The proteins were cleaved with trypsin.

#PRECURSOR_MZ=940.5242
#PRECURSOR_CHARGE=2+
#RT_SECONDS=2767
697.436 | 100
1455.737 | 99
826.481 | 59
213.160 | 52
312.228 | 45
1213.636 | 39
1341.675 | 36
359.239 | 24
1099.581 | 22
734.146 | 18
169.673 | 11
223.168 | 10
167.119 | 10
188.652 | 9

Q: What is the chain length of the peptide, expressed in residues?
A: It contains 16 residues.

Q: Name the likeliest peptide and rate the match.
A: LVVINQNC[+57.0215]IEPLQALR (0.99)

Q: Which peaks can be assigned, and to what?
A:
m/z 697.436: y6
m/z 1455.737: y12
m/z 826.481: y7
m/z 213.160: b2
m/z 312.228: b3
m/z 1213.636: y10
m/z 359.239: y3
m/z 1099.581: y9

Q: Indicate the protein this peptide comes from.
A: DEAD-box ATP-dependent RNA helicase 13 (RH13, Q93Y39), residues 760 to 775; number of other genes with the same peptide: 2.